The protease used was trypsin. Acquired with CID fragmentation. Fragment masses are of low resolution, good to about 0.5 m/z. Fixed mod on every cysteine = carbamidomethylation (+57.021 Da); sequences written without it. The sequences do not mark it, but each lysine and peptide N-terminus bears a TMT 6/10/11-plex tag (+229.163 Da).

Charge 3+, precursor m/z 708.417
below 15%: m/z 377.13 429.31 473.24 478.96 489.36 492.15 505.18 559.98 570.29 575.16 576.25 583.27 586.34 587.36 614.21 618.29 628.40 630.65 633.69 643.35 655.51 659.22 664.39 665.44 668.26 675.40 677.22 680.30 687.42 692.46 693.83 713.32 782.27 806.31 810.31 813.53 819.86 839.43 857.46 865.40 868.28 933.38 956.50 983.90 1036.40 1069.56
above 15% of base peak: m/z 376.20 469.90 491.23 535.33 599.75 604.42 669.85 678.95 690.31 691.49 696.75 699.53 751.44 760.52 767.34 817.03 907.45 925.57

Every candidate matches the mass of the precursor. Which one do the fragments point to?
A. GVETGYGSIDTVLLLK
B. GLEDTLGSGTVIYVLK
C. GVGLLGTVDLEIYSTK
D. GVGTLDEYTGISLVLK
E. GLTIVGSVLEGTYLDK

(E)

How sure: almost certain, 99%
Fragment assignments: y1 = 376.20 | y1 13C = 377.13 | b8-18(2+) = 469.90 | b8(2+) = 478.96 | y2 = 491.23 | y2 13C = 492.15 | b9(2+) = 535.33 | b10(2+) = 599.75 | y3 = 604.42 | b4 = 614.21 | b11(2+) = 628.40 | b12-18(2+) = 669.85 | b12(2+) = 678.95 | b5 = 713.32 | b13-18(2+) = 751.44 | b13(2+) = 760.52 | y4 = 767.34 | b14(2+) = 817.03 | b7-18 = 839.43 | b7 = 857.46 | y6-18 = 907.45 | y6 = 925.57 | b8 = 956.50 | b9 = 1069.56